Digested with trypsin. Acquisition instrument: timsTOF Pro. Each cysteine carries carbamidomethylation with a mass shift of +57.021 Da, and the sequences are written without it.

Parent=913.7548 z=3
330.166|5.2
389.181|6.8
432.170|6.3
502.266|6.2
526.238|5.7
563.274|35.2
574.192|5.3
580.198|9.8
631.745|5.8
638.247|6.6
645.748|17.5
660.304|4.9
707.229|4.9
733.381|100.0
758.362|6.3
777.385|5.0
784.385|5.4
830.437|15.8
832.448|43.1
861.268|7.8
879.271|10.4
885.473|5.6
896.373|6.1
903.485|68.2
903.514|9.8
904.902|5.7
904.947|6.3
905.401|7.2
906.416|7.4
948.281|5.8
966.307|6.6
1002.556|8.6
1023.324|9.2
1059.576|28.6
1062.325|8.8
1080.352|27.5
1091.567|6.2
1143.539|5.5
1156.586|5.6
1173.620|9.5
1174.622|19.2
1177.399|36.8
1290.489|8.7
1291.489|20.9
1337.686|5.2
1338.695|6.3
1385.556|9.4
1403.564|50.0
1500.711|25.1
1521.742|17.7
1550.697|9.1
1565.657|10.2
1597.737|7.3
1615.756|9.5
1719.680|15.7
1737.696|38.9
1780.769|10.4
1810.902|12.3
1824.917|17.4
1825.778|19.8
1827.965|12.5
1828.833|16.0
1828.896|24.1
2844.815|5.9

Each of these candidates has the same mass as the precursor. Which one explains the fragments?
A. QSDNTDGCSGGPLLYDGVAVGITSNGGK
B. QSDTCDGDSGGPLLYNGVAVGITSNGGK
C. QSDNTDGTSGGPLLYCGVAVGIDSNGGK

B (QSDTCDGDSGGPLLYNGVAVGITSNGGK).

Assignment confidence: very high
Ion assignments: {"432.17": "b4", "563.27": "y6", "574.19": "b5-18", "707.23": "b6", "733.38": "y8", "832.45": "y9", "861.27": "b8-18", "879.27": "b8", "885.47": "y10-18", "903.49": "y10", "966.31": "b9", "1002.56": "y11", "1023.32": "b10", "1059.58": "y12", "1080.35": "b11", "1156.59": "y13-17", "1173.62": "y13", "1177.40": "b12", "1290.49": "b13", "1385.56": "b14-18", "1403.56": "b14", "1719.68": "b17-18", "1737.70": "b17"}